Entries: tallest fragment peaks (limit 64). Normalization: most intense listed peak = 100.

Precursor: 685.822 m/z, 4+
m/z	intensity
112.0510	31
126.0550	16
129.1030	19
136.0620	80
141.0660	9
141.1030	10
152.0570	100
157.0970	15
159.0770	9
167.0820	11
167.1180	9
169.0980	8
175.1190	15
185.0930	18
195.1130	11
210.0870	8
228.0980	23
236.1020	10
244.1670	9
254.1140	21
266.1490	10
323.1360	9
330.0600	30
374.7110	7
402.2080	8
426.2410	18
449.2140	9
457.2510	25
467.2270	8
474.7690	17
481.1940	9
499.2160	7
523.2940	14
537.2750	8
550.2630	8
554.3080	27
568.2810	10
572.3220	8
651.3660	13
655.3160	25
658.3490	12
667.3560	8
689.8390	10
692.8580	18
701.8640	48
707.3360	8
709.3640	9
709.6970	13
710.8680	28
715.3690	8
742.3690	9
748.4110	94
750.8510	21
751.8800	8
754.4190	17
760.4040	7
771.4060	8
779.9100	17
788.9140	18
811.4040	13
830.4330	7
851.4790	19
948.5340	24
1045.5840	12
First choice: ASSPSSPPAGGSTGVSSARPSS(+79.97)PPPPGGAR
Match confidence: about even
Competing matches: ASSPSSPPAGGSTGVSSARPS(+79.97)SPPPPGGAR (less likely); ASSPSSPPAGGSTGVSS(+79.97)ARPSSPPPPGGAR (less likely)
Protein: Uncharacterized protein (NCU08379, Q7SGN7); Location: 6-35; Species: Neurospora crassa; Neutral mass: 2739.259 Da
Peak annotations (best match): 141.0660 (b2-H2O); 159.0770 (b2); 175.1190 (y1); 228.0980 (b3-H2O); 266.1490 (int PPA); 374.7110 (y8²⁺); 402.2080 (int SSAR); 457.2510 (y5); 467.2270 (int PPAGGS); 499.2160 (b6-H2O); 537.2750 (y6-NH3); 554.3080 (y6); 651.3660 (y7); 655.3160 (y13-NH3²⁺); 658.3490 (y14-H3PO4²⁺); 701.8640 (y15-H3PO4²⁺); 707.3360 (y14²⁺); 748.4110 (y8); 750.8510 (y15²⁺); 779.9100 (y17-H3PO4²⁺); 830.4330 (y18-H3PO4²⁺)

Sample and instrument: The sample material stems from Neurospora crassa. Sample details: strain: FGSC 2489; genotype: wild type; medium: Vogel's salts, pre-grown on 2% sucrose; treatment: glucomannodextrins; dose: 2 mM; time: 2 minute; extract: IMAC phosphopeptide enrichment. The digest was prepared with trypsin. Spectra from Q Exactive.